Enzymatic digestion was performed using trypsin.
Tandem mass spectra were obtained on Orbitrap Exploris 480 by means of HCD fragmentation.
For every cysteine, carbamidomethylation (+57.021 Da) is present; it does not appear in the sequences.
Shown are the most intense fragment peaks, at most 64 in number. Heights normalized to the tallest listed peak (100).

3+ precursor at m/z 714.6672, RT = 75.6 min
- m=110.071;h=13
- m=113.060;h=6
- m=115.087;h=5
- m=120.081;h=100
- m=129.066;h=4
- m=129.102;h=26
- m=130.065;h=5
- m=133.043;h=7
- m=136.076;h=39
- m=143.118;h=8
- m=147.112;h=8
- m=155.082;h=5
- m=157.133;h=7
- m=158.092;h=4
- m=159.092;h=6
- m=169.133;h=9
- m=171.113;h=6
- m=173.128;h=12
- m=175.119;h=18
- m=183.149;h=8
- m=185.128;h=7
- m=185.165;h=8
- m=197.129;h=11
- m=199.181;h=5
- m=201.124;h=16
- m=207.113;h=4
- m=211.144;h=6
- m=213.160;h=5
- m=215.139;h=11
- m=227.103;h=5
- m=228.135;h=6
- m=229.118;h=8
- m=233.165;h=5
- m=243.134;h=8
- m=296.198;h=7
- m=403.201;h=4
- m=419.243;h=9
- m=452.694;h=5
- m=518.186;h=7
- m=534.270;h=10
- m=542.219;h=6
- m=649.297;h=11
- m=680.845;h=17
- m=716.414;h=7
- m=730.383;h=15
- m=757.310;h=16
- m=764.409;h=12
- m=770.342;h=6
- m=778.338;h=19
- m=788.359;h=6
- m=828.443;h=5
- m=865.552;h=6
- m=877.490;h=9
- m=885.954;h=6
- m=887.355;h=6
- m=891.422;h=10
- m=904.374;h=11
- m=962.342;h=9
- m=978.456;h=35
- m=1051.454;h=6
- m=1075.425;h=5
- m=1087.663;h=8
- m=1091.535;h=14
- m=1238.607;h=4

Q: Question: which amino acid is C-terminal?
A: R, that is, arginine.

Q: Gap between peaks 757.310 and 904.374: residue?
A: The interval measures 147.064 and matches phenylalanine (F), residue mass 147.068.

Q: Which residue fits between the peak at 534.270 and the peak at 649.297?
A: Spacing 115.027 -> aspartate (D), residue mass 115.027.

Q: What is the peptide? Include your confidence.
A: QGDPGSSQFFLSLEDDLMR, probability 99%

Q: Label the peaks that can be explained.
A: Imm-F at 120.081 | int(PG) at 155.082 | a2 at 158.092 | int(LS-CO) at 173.128 | y1 at 175.119 | int(LS) at 201.124 | int(LE-CO) at 215.139 | int(DL) at 229.118 | int(LE) at 243.134 | y3 at 419.243 | y4 at 534.270 | b6 at 542.219 | y5 at 649.297 | b8 at 757.310 | y6 at 778.338 | b9-NH3 at 887.355 | y7 at 891.422 | b9 at 904.374 | y8 at 978.456 | b10 at 1051.454 | y9 at 1091.535 | y10 at 1238.607

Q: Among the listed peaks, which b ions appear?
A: b6, b8, b9 and b10.

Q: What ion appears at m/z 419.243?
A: m/z 419.243 is y3: the last 3 residues (LMR), charge 1+.

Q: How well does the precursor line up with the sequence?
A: The expected m/z is 714.6651, making the error +2.9 ppm.

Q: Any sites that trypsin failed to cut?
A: Zero missed sites.